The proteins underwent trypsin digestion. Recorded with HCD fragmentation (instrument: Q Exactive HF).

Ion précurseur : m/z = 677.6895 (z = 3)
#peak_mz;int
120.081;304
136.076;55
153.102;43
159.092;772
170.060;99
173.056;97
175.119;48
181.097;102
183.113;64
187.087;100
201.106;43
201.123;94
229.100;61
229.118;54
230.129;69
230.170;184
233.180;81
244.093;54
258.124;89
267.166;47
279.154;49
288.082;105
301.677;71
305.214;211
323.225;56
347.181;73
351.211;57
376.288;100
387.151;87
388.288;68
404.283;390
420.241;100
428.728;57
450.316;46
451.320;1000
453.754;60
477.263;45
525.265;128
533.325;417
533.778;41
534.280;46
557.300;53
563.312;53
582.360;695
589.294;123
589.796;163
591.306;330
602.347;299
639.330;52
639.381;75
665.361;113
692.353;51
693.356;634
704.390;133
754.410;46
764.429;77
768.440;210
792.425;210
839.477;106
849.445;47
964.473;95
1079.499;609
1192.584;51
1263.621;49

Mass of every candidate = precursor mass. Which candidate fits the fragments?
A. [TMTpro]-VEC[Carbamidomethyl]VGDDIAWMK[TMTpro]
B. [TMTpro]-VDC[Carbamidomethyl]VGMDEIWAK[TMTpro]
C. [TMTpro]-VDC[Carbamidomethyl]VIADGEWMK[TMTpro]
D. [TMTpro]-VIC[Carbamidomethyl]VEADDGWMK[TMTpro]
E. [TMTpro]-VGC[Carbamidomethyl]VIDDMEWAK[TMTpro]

A, [TMTpro]-VEC[Carbamidomethyl]VGDDIAWMK[TMTpro].

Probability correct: 99%
Fragment assignments:
* 451.320 = y1
* 582.360 = y2
* 768.440 = y3
* 839.477 = y4
* 420.241 = y4^2
* 404.283 = b1
* 533.325 = b2
* 693.356 = b3
* 792.425 = b4
* 849.445 = b5
* 964.473 = b6
* 1079.499 = b7
* 1192.584 = b8
* 1263.621 = b9
* 376.288 = a1
* 665.361 = a3
* 764.429 = a4
* 173.056 = internal GD
* 201.123 = internal DI-28
* 229.118 = internal DI
* 230.129 = internal AW-28
* 258.124 = internal AW
* 288.082 = internal GDD
* 387.151 = internal VGDD
* 159.092 = imm(W)
* 305.214 = cleaved tag